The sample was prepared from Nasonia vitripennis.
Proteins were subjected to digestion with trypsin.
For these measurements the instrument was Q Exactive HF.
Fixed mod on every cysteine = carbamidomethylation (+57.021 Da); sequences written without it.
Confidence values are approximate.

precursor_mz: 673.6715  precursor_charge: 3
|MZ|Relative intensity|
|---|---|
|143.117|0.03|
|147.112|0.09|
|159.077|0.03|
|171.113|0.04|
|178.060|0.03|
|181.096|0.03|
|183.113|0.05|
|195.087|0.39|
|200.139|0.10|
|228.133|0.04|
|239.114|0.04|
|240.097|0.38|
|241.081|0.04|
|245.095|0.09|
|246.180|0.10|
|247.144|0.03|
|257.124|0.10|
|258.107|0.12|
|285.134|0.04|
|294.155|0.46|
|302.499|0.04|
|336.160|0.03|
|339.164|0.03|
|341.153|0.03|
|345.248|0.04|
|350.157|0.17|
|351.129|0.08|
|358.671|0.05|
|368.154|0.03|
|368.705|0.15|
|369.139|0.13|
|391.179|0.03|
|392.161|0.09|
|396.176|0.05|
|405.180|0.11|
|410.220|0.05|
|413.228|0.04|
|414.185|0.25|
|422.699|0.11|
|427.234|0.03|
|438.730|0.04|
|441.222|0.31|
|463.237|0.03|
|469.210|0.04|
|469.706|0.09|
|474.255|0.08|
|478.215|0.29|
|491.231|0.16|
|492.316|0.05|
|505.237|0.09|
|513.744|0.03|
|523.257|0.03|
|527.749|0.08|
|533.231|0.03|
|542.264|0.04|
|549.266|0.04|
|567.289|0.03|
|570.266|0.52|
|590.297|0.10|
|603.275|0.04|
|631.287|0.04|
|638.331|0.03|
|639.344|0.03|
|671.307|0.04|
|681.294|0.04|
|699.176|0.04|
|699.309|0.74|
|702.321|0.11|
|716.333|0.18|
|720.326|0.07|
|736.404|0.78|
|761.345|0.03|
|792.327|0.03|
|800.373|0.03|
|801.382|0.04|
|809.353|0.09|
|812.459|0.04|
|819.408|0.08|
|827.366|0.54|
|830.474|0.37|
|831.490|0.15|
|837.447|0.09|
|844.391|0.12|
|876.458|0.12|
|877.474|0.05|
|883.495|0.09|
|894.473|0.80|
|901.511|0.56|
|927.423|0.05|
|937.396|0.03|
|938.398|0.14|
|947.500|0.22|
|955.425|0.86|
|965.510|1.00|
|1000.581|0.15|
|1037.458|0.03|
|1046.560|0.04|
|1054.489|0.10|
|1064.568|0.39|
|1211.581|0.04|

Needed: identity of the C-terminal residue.
Residue: lysine (K).

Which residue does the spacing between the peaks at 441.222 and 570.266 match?
The separation is 129.044, consistent with glutamate (E) at residue mass 129.043.

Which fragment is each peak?
* 143.117 = internal VA-CO
* 147.112 = y1
* 159.077 = internal GT
* 171.113 = internal VA
* 195.087 = b2
* 200.139 = internal QV-CO
* 228.133 = internal QV
* 240.097 = internal EQ-H2O
* 245.095 = internal PM[Oxidation]
* 246.180 = y2
* 247.144 = internal VF
* 257.124 = internal QQ
* 258.107 = internal EQ
* 294.155 = b3
* 341.153 = b6-H2O++
* 345.248 = y3
* 350.157 = b6++
* 368.705 = y6++
* 392.161 = internal PM[Oxidation]F
* 405.180 = b7-H2O++
* 410.220 = y7-H2O++
* 413.228 = a4
* 414.185 = b7++
* 438.730 = y8-H2O++
* 441.222 = b4
* 469.210 = b8-H2O++
* 469.706 = b8-NH3++
* 474.255 = y9-H2O++
* 478.215 = b8++
* 491.231 = internal PM[Oxidation]FV
* 492.316 = y4
* 527.749 = b9++
* 570.266 = b5
* 590.297 = internal PM[Oxidation]FVV
* 639.344 = y5
* 671.307 = a6
* 681.294 = b6-H2O
* 699.309 = b6
* 736.404 = y6
* 809.353 = b7-H2O
* 827.366 = b7
* 830.474 = y8-CH4SO
* 837.447 = y7
* 876.458 = y8-H2O
* 894.473 = y8
* 901.511 = y9-CH4SO
* 927.423 = a8
* 938.398 = b8-NH3
* 947.500 = y9-H2O
* 955.425 = b8
* 965.510 = y9
* 1000.581 = y10-CH4SO
* 1037.458 = b9-NH3
* 1046.560 = y10-H2O
* 1054.489 = b9
* 1064.568 = y10

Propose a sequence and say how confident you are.
GHVFEEQQVAGTPM[Oxidation]FVVK
Probability: 0.99

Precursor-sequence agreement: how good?
The calculated m/z is 673.6717, so the error is -0.2 ppm.

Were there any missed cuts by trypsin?
No site was missed.